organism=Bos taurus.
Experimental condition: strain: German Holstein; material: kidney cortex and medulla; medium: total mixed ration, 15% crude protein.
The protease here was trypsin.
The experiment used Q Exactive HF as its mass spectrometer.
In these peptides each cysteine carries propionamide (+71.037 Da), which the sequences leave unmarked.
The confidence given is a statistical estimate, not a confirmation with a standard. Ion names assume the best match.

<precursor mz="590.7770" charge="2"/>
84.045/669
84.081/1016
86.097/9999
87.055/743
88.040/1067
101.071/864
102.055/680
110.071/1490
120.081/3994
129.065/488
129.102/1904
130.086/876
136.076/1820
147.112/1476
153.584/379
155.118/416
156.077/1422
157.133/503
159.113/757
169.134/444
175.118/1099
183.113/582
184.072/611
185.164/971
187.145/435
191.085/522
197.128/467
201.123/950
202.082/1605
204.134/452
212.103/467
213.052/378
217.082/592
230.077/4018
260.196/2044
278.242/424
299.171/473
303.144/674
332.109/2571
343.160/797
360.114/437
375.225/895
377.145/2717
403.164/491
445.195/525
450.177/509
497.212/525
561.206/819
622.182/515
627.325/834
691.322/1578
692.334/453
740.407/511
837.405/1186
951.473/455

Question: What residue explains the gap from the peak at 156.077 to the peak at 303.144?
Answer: The step is 147.067; phenylalanine (F) has residue mass 147.068 and matches it.

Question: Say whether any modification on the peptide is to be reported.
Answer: Yes. On the peptide: oxidation on M7.

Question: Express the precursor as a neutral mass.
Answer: The calculation (m/z − 1.00728) × 2 returns 1179.539 Da.

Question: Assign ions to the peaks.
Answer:
86.10  Imm-L/I
230.08  b2
120.08  Imm-F
377.15  b3
202.08  a2
691.32  y5
110.07  Imm-H
156.08  y1
88.04  Imm-D
101.07  Imm-Q
627.33  y5-CH4SO
561.21  y4-NH3
87.06  a1
303.14  y2
84.05  Imm-Q-NH3
740.41  y6-CH4SO
450.18  y3
951.47  y7
360.11  b3-NH3
213.05  b2-NH3

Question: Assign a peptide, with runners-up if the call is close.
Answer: NDFLIQM(+15.99)FH, confident